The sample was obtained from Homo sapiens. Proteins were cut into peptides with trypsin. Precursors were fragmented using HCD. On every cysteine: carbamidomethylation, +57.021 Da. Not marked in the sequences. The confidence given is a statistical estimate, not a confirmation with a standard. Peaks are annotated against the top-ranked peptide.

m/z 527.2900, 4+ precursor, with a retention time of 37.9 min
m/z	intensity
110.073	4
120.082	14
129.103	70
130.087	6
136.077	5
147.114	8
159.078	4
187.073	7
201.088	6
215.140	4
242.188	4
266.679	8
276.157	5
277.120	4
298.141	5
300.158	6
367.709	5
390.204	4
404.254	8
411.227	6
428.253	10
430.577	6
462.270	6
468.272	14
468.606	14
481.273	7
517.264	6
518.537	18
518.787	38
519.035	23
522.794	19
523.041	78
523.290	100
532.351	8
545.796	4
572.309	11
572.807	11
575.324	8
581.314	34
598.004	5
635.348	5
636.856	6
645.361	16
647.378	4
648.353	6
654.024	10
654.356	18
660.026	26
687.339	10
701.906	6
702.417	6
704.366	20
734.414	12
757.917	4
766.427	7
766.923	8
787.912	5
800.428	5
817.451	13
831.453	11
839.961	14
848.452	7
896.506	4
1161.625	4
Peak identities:
| m/z | ion |
|---|---|
| 120.08 | imm(F) |
| 129.10 | y1-H2O |
| 130.09 | y1-NH3 |
| 147.11 | y1 |
| 159.08 | internal GE-CO |
| 187.07 | internal GE |
| 201.09 | internal AE |
| 242.19 | internal LK |
| 266.68 | y4^2 |
| 276.16 | y2 |
| 277.12 | internal FE |
| 298.14 | b3-NH3 |
| 300.16 | internal GEI |
| 367.71 | y6^2 |
| 390.20 | internal EIF |
| 404.25 | y3 |
| 411.23 | b4-NH3 |
| 428.25 | b4 |
| 430.58 | y11^3 |
| 468.27 | y12^3 |
| 468.61 | y12^3+i |
| 481.27 | y8^2 |
| 522.79 | prec-H2O^4 |
| 523.04 | prec-NH3^4 |
| 523.29 | prec-NH3^4+i |
| 532.35 | y4 |
| 545.80 | y9^2 |
| 572.31 | y10-H2O^2 |
| 572.81 | y10-H2O^2+i |
| 575.32 | b5 |
| 581.31 | y10^2 |
| 598.00 | y15^3 |
| 645.36 | y11^2 |
| 647.38 | y5 |
| 654.02 | b17^3 |
| 654.36 | b17^3+i |
| 660.03 | y17^3 |
| 687.34 | b6-NH3 |
| 701.91 | y12^2 |
| 704.37 | b6 |
| 734.41 | y6 |
| 757.92 | y13-NH3^2 |
| 766.43 | y13^2 |
| 766.92 | y13^2+i |
| 787.91 | b14^2 |
| 800.43 | b7-NH3 |
| 817.45 | b7 |
| 831.45 | y14-NH3^2 |
| 839.96 | y14^2 |
| 848.45 | y7 |
| 896.51 | y15^2 |
| 1161.63 | y10 |
Hits:
* KGEIFELKAELNSDKKEK (strong, 90%)
Modifications: none | Intensity explained: 85% | Backbone bonds with an ion: 16 of 17 | Protein match: AP-1 complex subunit beta-1 (AP1B1, Q10567) | Position in protein: 12-29 | Species: Homo sapiens | Order taken from the database: G2-E3